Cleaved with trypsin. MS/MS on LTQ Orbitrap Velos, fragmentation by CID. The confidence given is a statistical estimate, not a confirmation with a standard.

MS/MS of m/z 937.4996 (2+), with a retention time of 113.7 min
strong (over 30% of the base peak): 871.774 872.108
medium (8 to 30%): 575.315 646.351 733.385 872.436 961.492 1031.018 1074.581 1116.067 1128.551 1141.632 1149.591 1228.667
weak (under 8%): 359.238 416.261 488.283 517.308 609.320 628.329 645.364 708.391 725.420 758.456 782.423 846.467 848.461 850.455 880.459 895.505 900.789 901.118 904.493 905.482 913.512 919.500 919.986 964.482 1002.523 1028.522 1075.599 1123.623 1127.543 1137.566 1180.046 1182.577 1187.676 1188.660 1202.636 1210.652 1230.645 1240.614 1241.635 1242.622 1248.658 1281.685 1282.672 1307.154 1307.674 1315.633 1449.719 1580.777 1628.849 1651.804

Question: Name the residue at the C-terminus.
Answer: Arginine [R].

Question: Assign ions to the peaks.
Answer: {"y7": 733.385, "y6": 646.351, "y9": 961.492, "y10": 1074.581, "y5": 575.315, "b11": 1141.632, "b12": 1228.667, "y8": 846.467, "b9-H2O": 895.505, "y4": 488.283, "b8-H2O": 782.423, "y11": 1187.676, "b16": 1628.849, "b11-H2O": 1123.623, "b13-H2O": 1281.685, "b9": 913.512, "b12-H2O": 1210.652, "y3": 359.238}

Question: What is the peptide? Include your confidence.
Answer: GSVVASWLLDLSASELAR
Estimated probability: 99%

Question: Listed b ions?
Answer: b9, b11, b12 and b16.

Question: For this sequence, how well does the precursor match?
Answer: m/z (calc) = 937.5045; error = -5.3 ppm.